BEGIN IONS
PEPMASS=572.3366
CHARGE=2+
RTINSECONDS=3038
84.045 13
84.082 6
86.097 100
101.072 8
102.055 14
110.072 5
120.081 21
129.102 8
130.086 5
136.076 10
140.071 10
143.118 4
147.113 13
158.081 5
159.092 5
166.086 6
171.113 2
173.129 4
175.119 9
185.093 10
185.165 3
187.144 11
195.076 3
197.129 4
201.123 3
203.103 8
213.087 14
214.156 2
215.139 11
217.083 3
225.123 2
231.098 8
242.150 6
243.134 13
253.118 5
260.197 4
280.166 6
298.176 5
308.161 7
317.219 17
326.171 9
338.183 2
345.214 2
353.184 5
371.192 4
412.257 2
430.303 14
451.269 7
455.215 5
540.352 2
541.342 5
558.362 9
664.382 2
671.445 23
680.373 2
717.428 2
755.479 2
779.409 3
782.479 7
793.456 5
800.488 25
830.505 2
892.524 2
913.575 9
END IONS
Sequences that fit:
  ETIELQIGLK	99%
Mods: none | Chemical formula: C51H90N12O17 | Error: +3.5 ppm | Share of listed intensity explained: 71% | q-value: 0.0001 | Observed mass: 1142.659 Da | Order taken from the database: E1-T2
Identified fragments: immonium E-H2O = 84.045, immonium K-NH3 = 84.082, immonium L/I = 86.097, immonium Q = 101.072, a1+ = 102.055, y1-H2O+ = 129.102, y1-NH3+ = 130.086, internal-IG-CO = 143.118, y1+ = 147.113, internal-IG = 171.113, internal-TI-CO = 187.144, internal-TI-H2O = 197.129, a2+ = 203.103, b2-H2O+ = 213.087, internal-LQ-CO = 214.156, internal-TI = 215.139, internal-IE-H2O = 225.123, b2+ = 231.098, internal-LQ = 242.150, internal-IE = 243.134, y2+ = 260.197, y3+ = 317.219, b3-H2O+ = 326.171, internal-ELQ-H2O = 353.184, internal-ELQ = 371.192, internal-LQIG = 412.257, y4+ = 430.303, b4-H2O+ = 455.215, y5+ = 558.362, y6+ = 671.445, y7-H2O+ = 782.479, y7+ = 800.488, y8+ = 913.575

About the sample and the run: Enzymatic digestion was performed using trypsin. Fragmentation mode: HCD.